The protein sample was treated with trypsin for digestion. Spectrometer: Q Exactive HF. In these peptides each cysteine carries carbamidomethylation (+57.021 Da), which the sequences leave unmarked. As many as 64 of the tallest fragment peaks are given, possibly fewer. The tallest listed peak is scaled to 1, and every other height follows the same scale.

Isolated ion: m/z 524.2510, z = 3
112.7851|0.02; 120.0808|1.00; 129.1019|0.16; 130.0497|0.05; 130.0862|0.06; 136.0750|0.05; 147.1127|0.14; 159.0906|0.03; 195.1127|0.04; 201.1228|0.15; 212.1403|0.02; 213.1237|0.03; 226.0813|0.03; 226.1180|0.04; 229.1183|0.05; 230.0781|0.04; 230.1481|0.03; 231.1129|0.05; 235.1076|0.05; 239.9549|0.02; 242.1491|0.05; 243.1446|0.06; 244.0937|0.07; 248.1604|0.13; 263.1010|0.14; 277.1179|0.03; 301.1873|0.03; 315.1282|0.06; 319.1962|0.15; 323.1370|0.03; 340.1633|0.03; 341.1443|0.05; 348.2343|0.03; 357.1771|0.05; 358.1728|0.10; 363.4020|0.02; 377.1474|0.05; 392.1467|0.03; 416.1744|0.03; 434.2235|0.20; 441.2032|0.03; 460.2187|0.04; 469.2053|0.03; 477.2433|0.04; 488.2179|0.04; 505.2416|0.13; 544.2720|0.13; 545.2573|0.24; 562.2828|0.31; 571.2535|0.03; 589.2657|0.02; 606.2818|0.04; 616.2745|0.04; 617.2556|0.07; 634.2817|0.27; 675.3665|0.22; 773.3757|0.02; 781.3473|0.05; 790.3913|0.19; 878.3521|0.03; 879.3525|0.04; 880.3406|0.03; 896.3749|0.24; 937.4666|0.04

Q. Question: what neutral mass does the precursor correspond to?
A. 1569.731 Da. Working: subtract the proton mass 1.00728 from the m/z, then multiply by 3.

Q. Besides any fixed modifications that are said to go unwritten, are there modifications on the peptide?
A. Nope.

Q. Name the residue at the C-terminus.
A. K, that is, lysine.

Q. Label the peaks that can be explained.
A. 147.1127 -> y1+ +K | 248.1604 -> y2+ +T | 319.1962 -> y3+ +A | 434.2235 -> y4+ +D | 562.2828 -> y5+ +Q | 675.3665 -> y6+ +I | 790.3913 -> y7+ +D | 937.4666 -> y8+ +F | 243.1446 -> b2+ +KN | 358.1728 -> b3+ +D | 505.2416 -> b4+ +F | 634.2817 -> b5+ +E | 781.3473 -> b6+ +F | 896.3749 -> b7+ +D | 129.1019 -> y1-H2O+ | 130.0862 -> y1-NH3+ | 230.1481 -> y2-H2O+ | 301.1873 -> y3-H2O+ | 544.2720 -> y5-H2O+ | 545.2573 -> y5-NH3+ | 226.1180 -> b2-NH3+ | 340.1633 -> b3-H2O+ | 341.1443 -> b3-NH3+ | 488.2179 -> b4-NH3+ | 616.2745 -> b5-H2O+ | 617.2556 -> b5-NH3+ | 879.3525 -> b7-NH3+ | 477.2433 -> a4+ | 201.1228 -> internal-DI-CO | 229.1183 -> internal-DI | 230.0781 -> internal-ND | 235.1076 -> internal-DF-CO | 242.1491 -> internal-IQ | 244.0937 -> internal-QD | 263.1010 -> internal-DF | 277.1179 -> internal-FE | 315.1282 -> internal-QDA | 357.1771 -> internal-DIQ | 377.1474 -> internal-NDF | 392.1467 -> internal-DFE | 416.1744 -> internal-QDAT | 120.0808 -> imm. F

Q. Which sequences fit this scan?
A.
1) KNDFEFDIQDATK	high, 99%

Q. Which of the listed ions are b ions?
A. b2, b3, b4, b5, b6 and b7.